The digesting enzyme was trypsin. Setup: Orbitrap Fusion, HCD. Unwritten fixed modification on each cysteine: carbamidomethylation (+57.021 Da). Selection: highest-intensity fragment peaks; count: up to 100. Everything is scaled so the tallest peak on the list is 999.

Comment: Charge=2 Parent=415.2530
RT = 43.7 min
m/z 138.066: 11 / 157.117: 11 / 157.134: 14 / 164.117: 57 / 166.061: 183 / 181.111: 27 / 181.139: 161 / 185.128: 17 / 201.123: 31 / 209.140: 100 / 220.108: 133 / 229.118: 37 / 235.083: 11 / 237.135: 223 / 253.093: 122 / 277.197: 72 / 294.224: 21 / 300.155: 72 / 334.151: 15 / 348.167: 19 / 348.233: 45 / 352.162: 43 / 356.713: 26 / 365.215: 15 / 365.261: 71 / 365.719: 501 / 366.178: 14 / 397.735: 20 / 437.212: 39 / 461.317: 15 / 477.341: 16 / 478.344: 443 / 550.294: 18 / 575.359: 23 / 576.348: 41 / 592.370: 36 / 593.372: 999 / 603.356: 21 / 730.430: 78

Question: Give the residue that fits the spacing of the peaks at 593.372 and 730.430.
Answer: The residue matching the gap of 137.058 is histidine (H), residue mass 137.059.

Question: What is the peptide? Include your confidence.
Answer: VHDLALR[Label:13C(6)] (99%)

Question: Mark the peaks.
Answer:
m/z 181.139: y1
m/z 294.224: y2
m/z 365.261: y3
m/z 478.344: y4
m/z 593.372: y5
m/z 730.430: y6
m/z 365.719: y6^2
m/z 237.135: b2
m/z 352.162: b3
m/z 277.197: y2-17
m/z 348.233: y3-17
m/z 461.317: y4-17
m/z 575.359: y5-18
m/z 576.348: y5-17
m/z 356.713: y6-18^2
m/z 334.151: b3-18
m/z 209.140: a2
m/z 157.134: int LA-28
m/z 185.128: int LA
m/z 201.123: int DL-28
m/z 229.118: int DL
m/z 253.093: int HD
m/z 300.155: int DLA
m/z 366.178: int HDL
m/z 437.212: int HDLA

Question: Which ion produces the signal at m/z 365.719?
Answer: m/z 365.719, ion y6^2, the last 6 residues (HDLALR), charge 2+.

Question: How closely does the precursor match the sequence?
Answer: With a calculated m/z of 415.2529, the error comes to +0.2 ppm.